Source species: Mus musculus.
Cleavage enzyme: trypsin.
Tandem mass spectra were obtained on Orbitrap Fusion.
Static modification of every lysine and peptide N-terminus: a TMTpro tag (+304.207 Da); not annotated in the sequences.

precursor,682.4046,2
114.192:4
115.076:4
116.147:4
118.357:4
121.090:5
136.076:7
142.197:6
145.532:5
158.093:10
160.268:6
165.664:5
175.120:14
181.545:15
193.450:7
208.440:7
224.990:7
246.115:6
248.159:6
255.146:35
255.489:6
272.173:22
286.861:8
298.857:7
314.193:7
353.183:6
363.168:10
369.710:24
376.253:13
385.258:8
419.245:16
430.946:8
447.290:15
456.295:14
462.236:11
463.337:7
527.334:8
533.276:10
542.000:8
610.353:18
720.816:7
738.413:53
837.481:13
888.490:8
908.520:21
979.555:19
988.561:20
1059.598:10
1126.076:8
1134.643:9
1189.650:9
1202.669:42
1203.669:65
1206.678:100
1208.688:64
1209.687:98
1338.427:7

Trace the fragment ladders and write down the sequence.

A precursor at m/z 682.4046 with charge 2+ means a neutral mass of 1362.795 Da.

From the C-terminus, the y series, with water plus one proton (19.018) as its origin:
y1 175.120: +156.102 = R
y2 272.173: +97.053 = P
y3 385.258: +113.085 = L/I
y4 456.295: +71.037 = A
y5 527.334: +71.039 = A
y? 988.561: +461.227 = a stretch that the mass alone does not identify
Taking the last y ion from MH+ leaves 375.24 = A with the terminal +304.21

The b-ion series, read from the N-terminus, with a start of 1.007 (one proton):
b1 376.253: +375.246 = A with the terminal +304.21
b2 447.290: +71.037 = A
b3 610.353: +163.063 = Y
b4 738.413: +128.060 = Q
b5 837.481: +99.068 = V
b6 908.520: +71.039 = A
b7 979.555: +71.035 = A
What is left from the last b ion to MH+ less water: 366.24 = a stretch that the mass alone does not identify

With a calculated mass of 1362.794 Da, AAYQVAALPR is the matched peptide. Note that the steps do not separate L from I.

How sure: 99%
What each peak is: [(136.076, "immonium Y"), (158.093, "y1-NH3"), (175.120, "y1"), (255.146, "y2-NH3"), (272.173, "y2"), (363.168, "AYQ internal"), (376.253, "b1"), (385.258, "y3"), (447.290, "b2"), (456.295, "y4"), (462.236, "AYQV internal"), (527.334, "y5"), (610.353, "b3"), (738.413, "b4"), (837.481, "b5"), (908.520, "b6"), (979.555, "b7"), (988.561, "y9")]